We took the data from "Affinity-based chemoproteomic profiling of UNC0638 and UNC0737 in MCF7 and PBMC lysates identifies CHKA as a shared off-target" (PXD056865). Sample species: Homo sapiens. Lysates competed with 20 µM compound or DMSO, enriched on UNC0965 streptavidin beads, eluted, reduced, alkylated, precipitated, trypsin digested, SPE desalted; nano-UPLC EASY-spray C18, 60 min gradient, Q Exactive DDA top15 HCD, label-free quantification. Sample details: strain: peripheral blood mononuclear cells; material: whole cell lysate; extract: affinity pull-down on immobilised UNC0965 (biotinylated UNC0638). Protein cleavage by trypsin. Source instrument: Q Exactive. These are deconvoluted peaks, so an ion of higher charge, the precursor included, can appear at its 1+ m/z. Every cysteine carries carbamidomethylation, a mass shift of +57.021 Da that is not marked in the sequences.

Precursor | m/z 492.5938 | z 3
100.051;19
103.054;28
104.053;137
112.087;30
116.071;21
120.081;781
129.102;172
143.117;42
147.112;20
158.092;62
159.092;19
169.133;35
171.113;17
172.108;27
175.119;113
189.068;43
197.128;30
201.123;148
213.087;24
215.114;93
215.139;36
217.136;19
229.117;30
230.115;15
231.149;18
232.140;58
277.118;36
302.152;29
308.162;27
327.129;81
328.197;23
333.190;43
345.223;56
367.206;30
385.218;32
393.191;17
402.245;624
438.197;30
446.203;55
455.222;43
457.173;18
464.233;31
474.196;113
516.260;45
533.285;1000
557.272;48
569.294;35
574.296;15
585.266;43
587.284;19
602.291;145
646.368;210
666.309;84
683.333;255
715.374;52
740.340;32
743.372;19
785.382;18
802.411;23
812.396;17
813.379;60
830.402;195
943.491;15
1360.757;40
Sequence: DIKPDNFLMGIGR (prob. 99%)
Modifications: none | Calculated monoisotopic mass: 1474.7602 Da | Backbone bonds with an ion: 9 of 12
Peak identities:
104.053: immonium M
112.087: immonium R-NH3
120.081: immonium F
143.117: internal-GI-CO
158.092: y_1-NH3
171.113: internal-GI
175.119: y_1
189.068: internal-MG
201.123: a_2
213.087: internal-PD
215.114: y_2-NH3
229.117: b_2
232.140: y_2
302.152: internal-LMG
327.129: internal-PDN
328.197: y_3-NH3
345.223: y_3
385.218: y_4-NH3
402.245: y_4
455.222: internal-KPDN
474.196: internal-PDNF
516.260: y_5-NH3
533.285: y_5
557.272: b_10-H2O^2
569.294: b_5
587.284: internal-PDNFL
646.368: y_6
666.309: b_6-NH3
683.333: b_6
802.411: a_7
812.396: b_7-H2O
813.379: b_7-NH3
830.402: b_7
943.491: b_8